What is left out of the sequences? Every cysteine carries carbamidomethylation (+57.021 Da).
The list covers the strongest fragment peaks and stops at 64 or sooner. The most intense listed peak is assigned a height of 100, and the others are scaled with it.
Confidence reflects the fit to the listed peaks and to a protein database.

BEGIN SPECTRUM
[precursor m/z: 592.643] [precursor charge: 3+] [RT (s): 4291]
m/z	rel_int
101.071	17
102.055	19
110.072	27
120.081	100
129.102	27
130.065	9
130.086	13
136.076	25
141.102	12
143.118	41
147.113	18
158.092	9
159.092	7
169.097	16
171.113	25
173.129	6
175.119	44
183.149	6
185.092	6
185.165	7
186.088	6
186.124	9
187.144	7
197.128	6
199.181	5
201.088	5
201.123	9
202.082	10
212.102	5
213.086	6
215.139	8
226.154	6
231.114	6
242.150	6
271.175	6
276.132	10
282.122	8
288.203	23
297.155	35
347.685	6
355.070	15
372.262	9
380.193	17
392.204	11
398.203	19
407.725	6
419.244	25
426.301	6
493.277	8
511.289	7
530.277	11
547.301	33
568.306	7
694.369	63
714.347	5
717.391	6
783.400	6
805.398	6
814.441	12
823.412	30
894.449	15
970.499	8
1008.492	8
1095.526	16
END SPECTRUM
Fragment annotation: 101.071 = imm Q | 102.055 = imm E | 120.081 = imm F | 141.102 = internal AP-CO | 143.118 = a2+ | 158.092 = y1-NH3+ | 169.097 = internal AP | 171.113 = b2+ | 173.129 = internal LS-CO | 175.119 = y1+ | 186.088 = internal NA | 187.144 = internal TL-CO | 197.128 = internal TL-H2O | 201.088 = internal AE | 201.123 = internal LS | 202.082 = internal SN | 215.139 = internal TL | 271.175 = y2-NH3+ | 276.132 = internal FQ | 288.203 = y2+ | 297.155 = internal PAQ | 347.685 = y5++ | 398.203 = internal PAQT | 419.244 = y3+ | 511.289 = internal PAQTL | 530.277 = y4-NH3+ | 547.301 = y4+ | 568.306 = b6+ | 694.369 = y5+ | 805.398 = y6-H2O+ | 823.412 = y6+ | 894.449 = y7+ | 1008.492 = y8+ | 1095.526 = y9+
Candidate: VAPAQTLSNAEFQMLR - 99%
Modified residues: none; Elemental formula: C77H126N22O24S; Calculated monoisotopic mass: 1774.9036 Da; Explained intensity: 68%; Backbone bonds with an ion: 11 of 15; Precursor neutral mass: 1774.907 Da

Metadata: The sample is from Homo sapiens. Sample details: material: liver tissue; method: LC-MS/MS, Q Exactive HF. Fragmentation method: HCD.